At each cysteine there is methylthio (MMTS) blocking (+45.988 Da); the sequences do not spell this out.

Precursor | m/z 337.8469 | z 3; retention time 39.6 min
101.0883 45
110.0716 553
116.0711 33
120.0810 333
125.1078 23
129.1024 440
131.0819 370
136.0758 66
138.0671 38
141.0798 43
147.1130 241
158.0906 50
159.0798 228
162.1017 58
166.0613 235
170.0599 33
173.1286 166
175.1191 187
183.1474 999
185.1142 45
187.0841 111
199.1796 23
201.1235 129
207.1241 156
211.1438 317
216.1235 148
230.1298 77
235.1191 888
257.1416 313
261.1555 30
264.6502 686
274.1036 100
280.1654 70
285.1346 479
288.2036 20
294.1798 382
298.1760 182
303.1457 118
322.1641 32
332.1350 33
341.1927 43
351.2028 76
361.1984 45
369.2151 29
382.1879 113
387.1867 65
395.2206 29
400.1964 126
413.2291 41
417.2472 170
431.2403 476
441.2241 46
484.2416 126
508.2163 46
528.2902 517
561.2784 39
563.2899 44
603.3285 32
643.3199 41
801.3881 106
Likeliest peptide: PLSADPHFK
Confidence: 99%
Modified residues: none
Molecular formula: C47H70N12O13
Calculated monoisotopic mass: 1010.5185 Da
Matched intensity: 77%
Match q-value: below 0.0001
Residues whose order the peaks leave open: P1-L2
Assigned peaks:
m/z 110.0716: imm(H)
m/z 120.0810: imm(F)
m/z 129.1024: y1-H2O
m/z 147.1130: y1
m/z 173.1286: internal LS-CO
m/z 183.1474: a2
m/z 201.1235: internal LS
m/z 207.1241: internal PH-CO
m/z 211.1438: b2
m/z 216.1235: y3(2+)
m/z 235.1191: internal PH
m/z 257.1416: internal HF-CO
m/z 264.6502: y4(2+)
m/z 274.1036: internal SAD
m/z 280.1654: b3-H2O
m/z 285.1346: internal HF
m/z 294.1798: y2
m/z 298.1760: b3
m/z 322.1641: y5(2+)
m/z 351.2028: b4-H2O
m/z 369.2151: b4
m/z 382.1879: internal PHF
m/z 387.1867: internal LSAD
m/z 413.2291: y3-H2O
m/z 431.2403: y3
m/z 484.2416: b5
m/z 528.2902: y4
m/z 643.3199: y5
m/z 801.3881: y7

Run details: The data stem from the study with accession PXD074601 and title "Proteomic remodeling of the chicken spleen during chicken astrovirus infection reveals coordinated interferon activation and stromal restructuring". Sample origin: Gallus gallus. Experimental condition: strain: specific-pathogen-free White Leghorn; material: spleen; time: 4 days post-infection. The digestion used trypsin. The instrument was Q Exactive.